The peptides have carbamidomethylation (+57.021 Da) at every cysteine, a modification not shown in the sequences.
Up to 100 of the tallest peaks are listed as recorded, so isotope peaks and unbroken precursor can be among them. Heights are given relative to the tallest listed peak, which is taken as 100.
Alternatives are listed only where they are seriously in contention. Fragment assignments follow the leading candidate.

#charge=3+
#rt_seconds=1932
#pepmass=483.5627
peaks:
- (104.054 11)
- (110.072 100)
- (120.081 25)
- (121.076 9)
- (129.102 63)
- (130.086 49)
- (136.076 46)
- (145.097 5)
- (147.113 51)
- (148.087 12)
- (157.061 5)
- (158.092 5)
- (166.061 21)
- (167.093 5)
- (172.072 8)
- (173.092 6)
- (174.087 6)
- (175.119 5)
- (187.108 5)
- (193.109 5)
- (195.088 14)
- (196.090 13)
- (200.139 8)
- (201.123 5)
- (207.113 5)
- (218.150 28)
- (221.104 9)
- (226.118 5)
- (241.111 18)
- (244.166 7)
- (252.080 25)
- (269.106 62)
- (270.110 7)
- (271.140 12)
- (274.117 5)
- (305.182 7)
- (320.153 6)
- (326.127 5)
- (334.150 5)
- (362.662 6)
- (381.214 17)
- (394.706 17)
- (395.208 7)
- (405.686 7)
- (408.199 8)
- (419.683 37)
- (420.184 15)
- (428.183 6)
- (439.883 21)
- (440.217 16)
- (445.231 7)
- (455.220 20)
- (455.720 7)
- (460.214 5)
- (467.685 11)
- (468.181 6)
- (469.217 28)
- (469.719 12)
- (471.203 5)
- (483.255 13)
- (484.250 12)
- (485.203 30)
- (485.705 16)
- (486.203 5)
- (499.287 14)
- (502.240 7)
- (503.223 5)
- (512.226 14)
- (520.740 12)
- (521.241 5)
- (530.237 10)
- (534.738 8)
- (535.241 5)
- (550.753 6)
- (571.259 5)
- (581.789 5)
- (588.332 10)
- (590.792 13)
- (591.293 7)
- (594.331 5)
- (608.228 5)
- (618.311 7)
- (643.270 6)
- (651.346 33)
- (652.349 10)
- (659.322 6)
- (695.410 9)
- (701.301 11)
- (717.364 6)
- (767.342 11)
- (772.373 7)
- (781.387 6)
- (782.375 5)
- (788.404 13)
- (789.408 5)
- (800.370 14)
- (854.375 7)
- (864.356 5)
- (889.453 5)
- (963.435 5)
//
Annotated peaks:
  147.113 y(1) +K
  218.150 y(2) +A
  381.214 y(3) +Y
  594.331 y(5) +NV
  651.346 y(6) +G
  788.404 y(7) +H
  394.706 y(7) 2+
  889.453 y(8) +T
  445.231 y(8) 2+
  590.792 y(11) 2+ +GSF
  659.322 y(12) 2+ +H
  439.883 y(12) 3+
  269.106 b(2) +MH
  326.127 b(3) +G
  428.183 b(8) 2+
  485.203 b(9) 2+ +N
  534.738 b(10) 2+ +V
  129.102 y(1)-H2O
  130.086 y(1)-NH3
  200.139 y(2)-H2O
  201.123 y(2)-NH3
  581.789 y(11)-H2O 2+
  643.270 b(6)-H2O
  241.111 a(2)
  167.093 int(HG-CO)
  172.072 int(GN)
  195.088 int(HG)
  271.140 int(GNV)
  408.199 int(HGNV)
  104.054 Imm-M
  110.072 Imm-H
  120.081 Imm-F
  136.076 Imm-Y
  270.110 b(2) isotope
  395.208 y(7) 2+ isotope
  440.217 y(12) 3+ isotope
  485.705 b(9) 2+ isotope
  486.203 b(9) 2+ 2nd isotope
  535.241 b(10) 2+ isotope
  591.293 y(11) 2+ isotope
  652.349 y(6) isotope
  789.408 y(7) isotope
Peptide matches:
- MHGSFTHGNVYAK (confidence 99%)
Modifications: none; Chemical formula: C64H93N19O18S; Calculated monoisotopic mass: 1447.6667 Da; Precursor error: -0.3 ppm; Intensity explained: 59%; Protein's organism: Segatella baroniae; Order not fixed by the main ion series: S4-F5

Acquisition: Sample source (organism): Segatella baroniae B14. Recorded for this sample: strain: B14; material: cells; medium: M2-B. The sample was digested using trypsin. Tandem mass spectra were obtained on Q Exactive HF by means of HCD fragmentation.